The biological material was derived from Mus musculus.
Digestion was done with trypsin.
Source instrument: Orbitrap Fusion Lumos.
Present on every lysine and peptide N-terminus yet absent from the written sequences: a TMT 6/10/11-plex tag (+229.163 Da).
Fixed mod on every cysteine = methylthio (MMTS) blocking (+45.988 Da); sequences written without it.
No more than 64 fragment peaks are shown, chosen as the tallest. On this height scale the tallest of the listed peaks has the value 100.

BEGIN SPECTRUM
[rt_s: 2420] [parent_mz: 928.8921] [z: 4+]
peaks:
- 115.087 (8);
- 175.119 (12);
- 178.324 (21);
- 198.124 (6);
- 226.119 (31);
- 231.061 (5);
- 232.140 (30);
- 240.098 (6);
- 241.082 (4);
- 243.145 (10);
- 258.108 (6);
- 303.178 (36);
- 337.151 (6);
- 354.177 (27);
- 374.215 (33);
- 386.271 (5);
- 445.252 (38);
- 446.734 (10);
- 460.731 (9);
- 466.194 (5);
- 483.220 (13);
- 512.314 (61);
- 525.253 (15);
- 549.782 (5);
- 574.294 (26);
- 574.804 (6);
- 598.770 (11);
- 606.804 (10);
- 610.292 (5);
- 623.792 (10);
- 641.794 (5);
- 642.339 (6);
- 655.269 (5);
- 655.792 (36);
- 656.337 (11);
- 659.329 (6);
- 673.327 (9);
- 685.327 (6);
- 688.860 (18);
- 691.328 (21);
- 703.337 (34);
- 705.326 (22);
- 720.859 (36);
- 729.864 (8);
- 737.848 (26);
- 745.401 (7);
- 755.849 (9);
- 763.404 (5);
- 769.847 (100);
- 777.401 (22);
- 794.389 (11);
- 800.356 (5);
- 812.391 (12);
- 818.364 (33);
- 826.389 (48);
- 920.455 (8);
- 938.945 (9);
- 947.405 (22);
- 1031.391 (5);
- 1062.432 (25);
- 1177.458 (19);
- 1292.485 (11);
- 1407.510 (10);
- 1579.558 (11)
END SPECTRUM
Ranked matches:
  RGS[+79.9663]PGGVEM[+15.9949]NVELPQQEGDDDDDEDEEAAAGR (99%)
Modified residues: phosphorylation on S3 and oxidation on M9 | Elemental formula: C141[13C]4H228N42[15N]O67PS | Mass error: +2.0 ppm | Backbone bonds with an ion: 25 of 31 | Protein match: BLOC-1-related complex subunit 6 (Borcs6, Q9D6W8) | Protein's organism: Mus musculus | Residues the ladder does not order: G2-S3, G5-V7, P14-Q15, Q16-E17, G18-D19
Fragment annotation: y1 (175.119); y2 (232.140); y3 (303.178); y4 (374.215); y5 (445.252); y6 (574.294); y7 (703.337); y8 (818.364); y9 (947.405); y10 (1062.432); y11 (1177.458); y12 (1292.485); y13 (1407.510); y15 (1579.558); y19++ (1031.391); b1 (386.271); b3 (610.292); b4++ (354.177); b7 (920.455); b7++ (460.731); b8++ (525.253); b9++ (598.770); b10++ (655.792); b11++ (705.326); b12++ (769.847); b13++ (826.389); b15++ (938.945); y7-H2O (685.327); y8-H2O (800.356); b3-H3PO4 (512.314); b9-H3PO4++ (549.782); b10-H3PO4++ (606.804); b11-H3PO4++ (656.337); b12-H3PO4++ (720.859); b13-H3PO4++ (777.401); int. PQ-CO (198.124); int. PQ (226.119); int. DD (231.061); int. QE-H2O (240.098); int. QE (258.108); int. PQQE (483.220); int. PQQEGD (655.269)